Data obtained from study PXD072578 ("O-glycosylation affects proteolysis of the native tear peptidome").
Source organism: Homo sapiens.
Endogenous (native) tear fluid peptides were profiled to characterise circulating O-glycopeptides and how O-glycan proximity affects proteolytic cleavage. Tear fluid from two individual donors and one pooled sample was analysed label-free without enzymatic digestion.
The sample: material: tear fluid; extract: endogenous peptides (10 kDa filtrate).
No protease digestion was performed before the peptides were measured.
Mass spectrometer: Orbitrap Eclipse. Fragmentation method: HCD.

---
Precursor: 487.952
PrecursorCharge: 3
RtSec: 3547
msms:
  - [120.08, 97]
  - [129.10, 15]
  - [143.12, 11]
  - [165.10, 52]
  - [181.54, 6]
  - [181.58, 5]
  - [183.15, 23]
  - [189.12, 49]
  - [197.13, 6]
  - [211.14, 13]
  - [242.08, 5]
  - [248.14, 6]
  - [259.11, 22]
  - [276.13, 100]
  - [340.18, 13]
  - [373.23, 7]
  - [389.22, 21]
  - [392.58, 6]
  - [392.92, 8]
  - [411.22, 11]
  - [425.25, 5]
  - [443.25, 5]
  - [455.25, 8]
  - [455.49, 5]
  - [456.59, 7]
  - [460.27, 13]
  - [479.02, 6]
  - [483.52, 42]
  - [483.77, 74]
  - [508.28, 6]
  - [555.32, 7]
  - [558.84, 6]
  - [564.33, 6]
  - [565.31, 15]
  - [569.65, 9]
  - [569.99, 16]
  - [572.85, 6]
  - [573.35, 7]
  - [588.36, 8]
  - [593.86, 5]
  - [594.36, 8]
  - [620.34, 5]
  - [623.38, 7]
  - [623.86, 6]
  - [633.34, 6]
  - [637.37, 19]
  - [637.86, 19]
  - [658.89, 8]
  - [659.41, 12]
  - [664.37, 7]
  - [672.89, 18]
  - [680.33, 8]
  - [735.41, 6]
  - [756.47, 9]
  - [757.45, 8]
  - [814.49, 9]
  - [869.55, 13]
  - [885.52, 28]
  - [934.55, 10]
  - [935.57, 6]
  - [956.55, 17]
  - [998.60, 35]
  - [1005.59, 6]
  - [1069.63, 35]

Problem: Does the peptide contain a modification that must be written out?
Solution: No, nothing to report.

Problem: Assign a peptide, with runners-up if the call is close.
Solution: FQLAKFKAPLEAV
ID confidence: confident

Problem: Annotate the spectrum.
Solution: 276.13 (b2+); 120.08 (Imm-F); 189.12 (y2+); 259.11 (b2-NH3+); 389.22 (b3+); 637.86 (b11++ isotope); 637.37 (b11++); 672.89 (b12++); 340.18 (internal PLE); 411.22 (internal APLE); 934.55 (b8+); 588.36 (b5+); 664.37 (b12-NH3++); 573.35 (b10++ isotope); 564.33 (b10-NH3++); 248.14 (a2+); 572.85 (b10++); 735.41 (b6+); 593.86 (y11++)

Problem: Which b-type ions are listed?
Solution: b2, b3, b5, b6, b8, b10, b11 and b12.

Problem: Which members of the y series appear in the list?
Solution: y2 and y11.

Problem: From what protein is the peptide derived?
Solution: Secretoglobin family 1D member 1 (SCGB1D1, O95968), residues 44 to 56.

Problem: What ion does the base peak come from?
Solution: That's b2+ at m/z 276.13, in other words the first 2 residues (FQ), charge 1+.